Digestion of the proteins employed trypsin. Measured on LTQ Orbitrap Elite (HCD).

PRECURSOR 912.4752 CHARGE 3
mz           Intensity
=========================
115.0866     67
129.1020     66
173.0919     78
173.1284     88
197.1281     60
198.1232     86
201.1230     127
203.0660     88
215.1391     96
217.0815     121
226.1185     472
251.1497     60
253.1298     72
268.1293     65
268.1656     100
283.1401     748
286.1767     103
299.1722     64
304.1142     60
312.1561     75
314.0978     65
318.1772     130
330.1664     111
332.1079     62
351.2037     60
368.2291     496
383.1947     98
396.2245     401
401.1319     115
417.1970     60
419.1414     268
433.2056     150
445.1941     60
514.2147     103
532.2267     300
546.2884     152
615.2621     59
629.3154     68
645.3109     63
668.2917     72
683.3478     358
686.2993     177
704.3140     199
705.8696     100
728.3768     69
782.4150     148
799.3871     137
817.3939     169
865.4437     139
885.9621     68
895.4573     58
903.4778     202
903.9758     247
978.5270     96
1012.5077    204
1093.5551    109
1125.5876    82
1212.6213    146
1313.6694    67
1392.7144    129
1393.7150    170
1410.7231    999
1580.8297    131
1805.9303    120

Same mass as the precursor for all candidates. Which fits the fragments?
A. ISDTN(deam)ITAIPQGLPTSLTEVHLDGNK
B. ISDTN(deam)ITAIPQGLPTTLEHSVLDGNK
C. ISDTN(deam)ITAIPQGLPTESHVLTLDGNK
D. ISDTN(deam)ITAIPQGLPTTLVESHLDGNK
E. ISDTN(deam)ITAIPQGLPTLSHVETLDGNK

It's A: ISDTN(deam)ITAIPQGLPTSLTEVHLDGNK.

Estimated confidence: near certain
Peak annotations:
129.10 → y(1)-H2O
173.09 → int(TA)
173.13 → a(2)
197.13 → int(IT-H2O)
198.12 → int(PQ-CO)
201.12 → b(2)
203.07 → int(SD)
215.14 → int(IT)
217.08 → int(DT)
226.12 → int(PQ)
251.15 → int(HL)
268.17 → int(GLP)
283.14 → int(PQG)
286.18 → int(ITA)
299.17 → int(QGL)
304.11 → int(SDT)
312.16 → int(TN(deam)I-H2O)
314.10 → int(DTN(deam)-H2O)
318.18 → y(3)
330.17 → int(TN(deam)I)
332.11 → int(DTN(deam))
383.19 → y(7)-NH3²⁺
396.22 → int(IPQG)
417.20 → b(4)
419.14 → int(SDTN(deam))
433.21 → y(4)
445.19 → int(DTN(deam)I)
514.21 → b(5)-H2O
532.23 → b(5)
546.29 → y(5)
629.32 → int(PTSLTE)
645.31 → b(6)
683.35 → y(6)
705.87 → y(13)²⁺
782.42 → y(7)
799.39 → b(8)-H2O
817.39 → b(8)
903.48 → y(17)²⁺
903.98 → y(17)²⁺ 13C
1012.51 → y(9)
1125.59 → y(10)
1212.62 → b(12)
1313.67 → y(12)
1392.71 → y(13)-H2O
1393.72 → y(13)-NH3
1410.72 → y(13)
1580.83 → y(15)
1805.93 → y(17)